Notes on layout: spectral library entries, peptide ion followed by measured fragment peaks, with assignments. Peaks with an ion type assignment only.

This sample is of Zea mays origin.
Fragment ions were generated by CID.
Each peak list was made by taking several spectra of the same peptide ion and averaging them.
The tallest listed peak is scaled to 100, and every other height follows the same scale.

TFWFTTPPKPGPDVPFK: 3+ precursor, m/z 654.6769
[221.128:27] [a2]
[391.228:10] [y3]
[435.196:26] [b3]
[490.295:20] [y4]
[589.822:100] [y11^2]
[640.346:34] [y12^2]
[683.309:16] [b5]
[690.869:32] [y13^2]
[759.399:10] [y7]
[764.403:91] [y14^2]
[766.344:16] [b6-H2O]
[784.361:14] [b6]
[856.444:31] [y8]
[857.447:99] [y15^2]
Match probability: 0.99

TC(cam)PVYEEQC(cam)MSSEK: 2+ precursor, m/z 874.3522
[430.204:5] [a4]
[450.216:8] [y4]
[458.200:16] [b4]
[621.248:4] [b5]
[743.806:100] [y12^2]
[750.300:5] [b6]
[823.816:9] [y13^2]
[869.323:6] [y7]
[1007.382:11] [b8]
[1127.433:15] [y9]
[1290.487:14] [y10]
[1486.618:18] [y12]
Match probability: 0.99

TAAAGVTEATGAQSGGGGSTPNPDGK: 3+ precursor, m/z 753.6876
[416.207:64] [y4]
[443.256:19] [a6]
[453.238:27] [b6-H2O]
[471.248:41] [b6]
[530.254:10] [y5]
[565.748:19] [y13^2]
[627.302:100] [y6]
[629.778:29] [y14^2]
[683.319:11] [b8-H2O]
[701.337:25] [b8]
[702.351:15] [b8 isotope]
[728.345:38] [y7]
[744.324:23] [y17^2]
[747.677:19] [parent-H2O^3]
[772.373:28] [b9]
[815.376:37] [y8]
[855.404:19] [b10-H2O]
[872.400:21] [y9]
[873.410:29] [b10]
[912.422:22] [b11-H2O]
[929.415:39] [y10]
[930.431:23] [b11]
[986.448:34] [y11]
[1001.472:28] [b12]
[1043.463:53] [y12]
[1113.476:17] [y13-NH3]
[1130.493:39] [y13]
Match probability: 0.99

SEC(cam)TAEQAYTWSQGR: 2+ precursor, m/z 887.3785
[333.118:15] [internal C(cam)TA]
[447.222:76] [y4]
[478.152:21] [b4]
[521.197:20] [a5]
[531.180:25] [b5-H2O]
[549.187:37] [b5]
[633.301:90] [y5]
[650.232:12] [a6]
[660.216:27] [b6-H2O]
[678.230:41] [b6]
[734.347:85] [y6]
[779.324:48] [y13^2]
[788.281:22] [b7-H2O]
[806.286:28] [b7]
[807.278:22] [b7 isotope]
[877.323:42] [b8]
[878.348:47] [parent-H2O^2]
[878.863:36] [parent-NH3^2]
[897.408:100] [y7]
[968.449:97] [y8]
[1040.387:22] [b9]
[1079.477:7] [y9-NH3]
[1096.505:41] [y9]
[1141.444:24] [b10]
[1225.550:40] [y10]
Match probability: 0.99

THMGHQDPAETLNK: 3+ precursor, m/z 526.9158
[239.108:12] [b2]
[261.150:18] [y2]
[404.158:33] [b7^2]
[452.686:9] [b8^2]
[520.911:9] [parent-H2O^3]
[521.232:12] [parent-NH3^3]
[536.230:20] [a5]
[543.718:12] [b10-H2O^2]
[552.724:29] [b10^2]
[564.225:33] [b5]
[576.779:10] [y10^2]
[594.244:12] [b11-H2O^2]
[594.742:28] [b11-NH3^2]
[603.243:17] [b11^2]
[605.290:19] [y11^2]
[670.806:28] [y12^2]
[754.394:6] [y7-H2O]
[755.384:10] [y7-NH3]
[772.412:100] [y7]
[807.313:40] [b7]
[887.436:29] [y8]
[1104.440:5] [b10]
Match probability: 0.99

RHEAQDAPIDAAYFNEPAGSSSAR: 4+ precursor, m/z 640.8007
[366.676:9] [y8^2]
[369.161:7] [b6^2]
[404.685:14] [b7^2]
[453.210:11] [b8^2]
[494.239:8] [b4]
[564.267:31] [y6]
[567.265:23] [b10^2]
[567.762:23] [b10^2 isotope]
[602.779:33] [b11^2]
[603.291:29] [b11^2 isotope]
[635.300:38] [y7]
[638.297:22] [b12^2]
[732.353:100] [y8]
[737.320:23] [b6]
[808.359:52] [b7]
[819.357:14] [y16-H2O^2]
[861.396:12] [y9]
[975.432:12] [y10]
[1105.469:4] [y11-NH3]
Match probability: 0.99